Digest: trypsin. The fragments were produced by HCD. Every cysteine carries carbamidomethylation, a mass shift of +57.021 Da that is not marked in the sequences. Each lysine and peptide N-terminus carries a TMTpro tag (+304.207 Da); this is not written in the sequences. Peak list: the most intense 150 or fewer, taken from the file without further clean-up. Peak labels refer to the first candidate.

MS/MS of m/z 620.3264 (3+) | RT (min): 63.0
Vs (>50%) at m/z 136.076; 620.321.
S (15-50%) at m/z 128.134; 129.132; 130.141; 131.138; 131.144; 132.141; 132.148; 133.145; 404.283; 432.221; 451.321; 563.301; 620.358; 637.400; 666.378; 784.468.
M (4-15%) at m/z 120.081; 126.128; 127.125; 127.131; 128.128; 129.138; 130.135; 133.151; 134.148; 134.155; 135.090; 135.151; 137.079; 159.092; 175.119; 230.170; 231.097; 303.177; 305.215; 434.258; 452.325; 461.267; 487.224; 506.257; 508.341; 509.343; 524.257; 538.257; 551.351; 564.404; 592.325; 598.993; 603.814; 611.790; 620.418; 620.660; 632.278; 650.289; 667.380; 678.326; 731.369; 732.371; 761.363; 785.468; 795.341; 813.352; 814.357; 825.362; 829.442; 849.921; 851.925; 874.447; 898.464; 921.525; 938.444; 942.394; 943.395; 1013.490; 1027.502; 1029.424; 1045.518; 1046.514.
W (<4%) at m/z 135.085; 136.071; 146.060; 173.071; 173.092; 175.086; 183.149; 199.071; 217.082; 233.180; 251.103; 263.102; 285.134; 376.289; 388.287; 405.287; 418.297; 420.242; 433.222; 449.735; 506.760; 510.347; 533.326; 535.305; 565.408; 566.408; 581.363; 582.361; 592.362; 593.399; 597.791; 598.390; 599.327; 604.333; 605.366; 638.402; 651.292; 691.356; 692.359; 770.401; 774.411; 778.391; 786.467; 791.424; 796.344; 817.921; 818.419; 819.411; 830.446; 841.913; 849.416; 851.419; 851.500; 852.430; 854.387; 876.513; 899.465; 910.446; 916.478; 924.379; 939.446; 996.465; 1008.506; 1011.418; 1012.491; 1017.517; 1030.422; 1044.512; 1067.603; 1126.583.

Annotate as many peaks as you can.
y1 +K = 451.321 | y2 +W = 637.400 | y3 +F = 784.468 | y4 +H = 921.525 | y4^2+ = 461.267 | b1 +E = 434.258 | b2 +E = 563.301 | b3 +D = 678.326 | b4 +M[+15.9949] = 825.362 | b5 +I = 938.444 | b6^2+ +H = 538.257 | b7^2+ +F = 611.790 | b4-CH4SO = 761.363 | b5-CH4SO = 874.447 | a2 = 535.305 | a5 = 910.446 | p-CH4SO^3+ = 598.993 | immonium F = 120.081 | immonium W = 159.092 | cleaved tag = 305.215 | reporter = 126.128 | reporter = 127.125 | reporter = 127.131 | reporter = 128.128 | reporter = 128.134 | reporter = 129.132 | reporter = 129.138 | reporter = 130.135 | reporter = 130.141 | reporter = 131.138 | reporter = 131.144 | reporter = 132.141 | reporter = 132.148 | reporter = 133.145 | reporter = 133.151 | reporter = 134.148 | reporter = 134.155 | reporter = 135.151 | y1 isotope = 452.325 | p-CH4SO^3+ isotope = 599.327 | y2 isotope = 638.402 | y3 isotope = 785.468 | y3 2nd isotope = 786.467 | b5 isotope = 939.446

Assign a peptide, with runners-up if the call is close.
EEDM[+15.9949]IHFWK
Est. probability: 99%